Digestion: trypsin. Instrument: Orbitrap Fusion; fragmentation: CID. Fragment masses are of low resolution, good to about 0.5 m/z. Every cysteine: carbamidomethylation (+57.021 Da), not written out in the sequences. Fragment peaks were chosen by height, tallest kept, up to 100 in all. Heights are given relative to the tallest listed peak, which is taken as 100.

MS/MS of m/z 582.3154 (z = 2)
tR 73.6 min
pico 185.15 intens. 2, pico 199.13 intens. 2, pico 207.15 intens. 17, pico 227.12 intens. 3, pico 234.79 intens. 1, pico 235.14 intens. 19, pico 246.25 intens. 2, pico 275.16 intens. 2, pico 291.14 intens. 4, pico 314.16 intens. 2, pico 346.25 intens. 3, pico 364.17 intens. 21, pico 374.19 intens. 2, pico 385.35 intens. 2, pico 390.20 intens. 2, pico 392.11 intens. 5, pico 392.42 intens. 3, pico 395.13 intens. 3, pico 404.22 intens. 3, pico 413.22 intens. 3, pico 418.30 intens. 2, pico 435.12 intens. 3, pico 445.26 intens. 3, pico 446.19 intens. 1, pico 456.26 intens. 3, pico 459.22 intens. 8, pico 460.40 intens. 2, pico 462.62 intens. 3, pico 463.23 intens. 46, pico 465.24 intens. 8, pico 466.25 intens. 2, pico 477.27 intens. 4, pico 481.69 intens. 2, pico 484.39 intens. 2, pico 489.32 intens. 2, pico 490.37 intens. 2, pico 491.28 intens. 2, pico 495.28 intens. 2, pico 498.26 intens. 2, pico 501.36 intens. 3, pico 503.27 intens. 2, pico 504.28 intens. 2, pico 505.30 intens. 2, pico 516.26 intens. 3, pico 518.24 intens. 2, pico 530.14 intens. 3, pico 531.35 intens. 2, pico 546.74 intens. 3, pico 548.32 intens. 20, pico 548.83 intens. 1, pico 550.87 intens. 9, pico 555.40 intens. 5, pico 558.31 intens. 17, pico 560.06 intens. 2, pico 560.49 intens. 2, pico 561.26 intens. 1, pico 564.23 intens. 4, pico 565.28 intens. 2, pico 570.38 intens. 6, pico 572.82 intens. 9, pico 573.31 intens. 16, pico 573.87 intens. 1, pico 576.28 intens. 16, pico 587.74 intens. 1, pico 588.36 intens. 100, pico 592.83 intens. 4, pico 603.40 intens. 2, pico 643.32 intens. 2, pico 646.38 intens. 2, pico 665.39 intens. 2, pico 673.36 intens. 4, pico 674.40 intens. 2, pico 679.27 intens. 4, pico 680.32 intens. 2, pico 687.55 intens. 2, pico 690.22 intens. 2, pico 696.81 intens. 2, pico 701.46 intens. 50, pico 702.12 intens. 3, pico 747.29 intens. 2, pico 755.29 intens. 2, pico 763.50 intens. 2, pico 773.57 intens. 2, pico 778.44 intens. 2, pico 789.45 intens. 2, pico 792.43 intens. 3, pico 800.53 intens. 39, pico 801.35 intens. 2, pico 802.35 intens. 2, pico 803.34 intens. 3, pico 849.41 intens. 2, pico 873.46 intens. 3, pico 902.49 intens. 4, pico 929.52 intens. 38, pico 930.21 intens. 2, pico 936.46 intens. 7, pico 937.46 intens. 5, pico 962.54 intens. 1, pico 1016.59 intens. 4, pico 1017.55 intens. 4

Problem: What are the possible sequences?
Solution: AYEVLPSLGSK - 99%

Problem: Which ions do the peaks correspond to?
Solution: 291.14 y3 | 404.22 y4 | 588.36 y6 | 701.46 y7 | 800.53 y8 | 929.52 y9 | 465.24 y9++ | 235.14 b2 | 364.17 b3 | 463.23 b4 | 576.28 b5 | 673.36 b6 | 873.46 b8 | 1017.55 b10 | 570.38 y6-H2O | 346.25 b3-H2O | 445.26 b4-H2O | 558.31 b5-H2O | 207.15 a2 | 548.32 a5 | 902.49 a9 | 573.31 prec-H2O++ | 674.40 b6 isotope | 801.35 y8 isotope

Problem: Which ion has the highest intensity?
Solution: The ion y6 gives the peak at m/z 588.36; it corresponds to the last 6 residues (PSLGSK), charge 1+.

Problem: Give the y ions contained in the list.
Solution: y3, y4, y6, y7, y8 and y9.